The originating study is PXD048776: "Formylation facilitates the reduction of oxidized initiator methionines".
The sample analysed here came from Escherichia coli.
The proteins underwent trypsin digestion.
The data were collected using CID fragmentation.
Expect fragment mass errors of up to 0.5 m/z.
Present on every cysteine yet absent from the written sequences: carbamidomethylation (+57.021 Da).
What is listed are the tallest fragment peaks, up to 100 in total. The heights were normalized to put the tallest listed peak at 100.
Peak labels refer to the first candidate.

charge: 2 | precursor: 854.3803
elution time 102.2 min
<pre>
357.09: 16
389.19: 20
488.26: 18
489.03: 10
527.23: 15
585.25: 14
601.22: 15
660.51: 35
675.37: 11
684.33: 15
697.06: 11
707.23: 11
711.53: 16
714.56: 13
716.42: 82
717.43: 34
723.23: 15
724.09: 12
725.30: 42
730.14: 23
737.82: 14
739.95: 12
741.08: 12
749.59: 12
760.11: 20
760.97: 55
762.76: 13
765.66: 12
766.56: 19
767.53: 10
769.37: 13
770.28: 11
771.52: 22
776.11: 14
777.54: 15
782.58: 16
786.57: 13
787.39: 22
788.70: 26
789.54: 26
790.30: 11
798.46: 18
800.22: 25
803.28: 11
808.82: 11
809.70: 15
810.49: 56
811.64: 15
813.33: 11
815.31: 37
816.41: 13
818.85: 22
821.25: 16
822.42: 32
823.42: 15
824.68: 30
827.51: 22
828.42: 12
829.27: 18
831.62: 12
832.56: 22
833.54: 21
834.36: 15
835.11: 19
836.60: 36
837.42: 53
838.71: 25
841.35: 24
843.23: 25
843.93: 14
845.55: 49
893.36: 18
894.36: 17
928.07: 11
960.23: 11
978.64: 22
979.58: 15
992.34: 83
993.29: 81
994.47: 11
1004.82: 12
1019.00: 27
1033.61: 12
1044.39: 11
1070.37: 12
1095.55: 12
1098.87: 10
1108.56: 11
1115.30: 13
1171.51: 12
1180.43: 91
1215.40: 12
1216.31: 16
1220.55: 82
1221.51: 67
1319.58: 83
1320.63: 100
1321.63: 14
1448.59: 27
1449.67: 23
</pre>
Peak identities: 992.34 is b8, 1319.58 is b11, 1220.55 is b10, 716.42 is y6, 1221.51 is b10 13C, 845.55 is p-H2O^2, 815.31 is y7, 717.43 is y6 13C, 1448.59 is b12, 1449.67 is b12 13C, 730.14 is b6, 978.64 is y8, 389.19 is y3, 893.36 is b7, 798.46 is y7-NH3, 488.26 is y4, 979.58 is y8 13C, 601.22 is b5, 816.41 is y7 13C
Proposed sequence: YYGGCEYVDIVEQL
Reliability: confident, 99%
Alternative assignments: none
Mods: only the fixed ones; Formula: C77H110N16O26S; Backbone bonds with an ion: 7 of 13; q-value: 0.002; Protein: Serine hydroxymethyltransferase (glyA, Q8XA55); Residues: 64-77; Taxon: Escherichia coli; Cleavage: one end was not made by the enzyme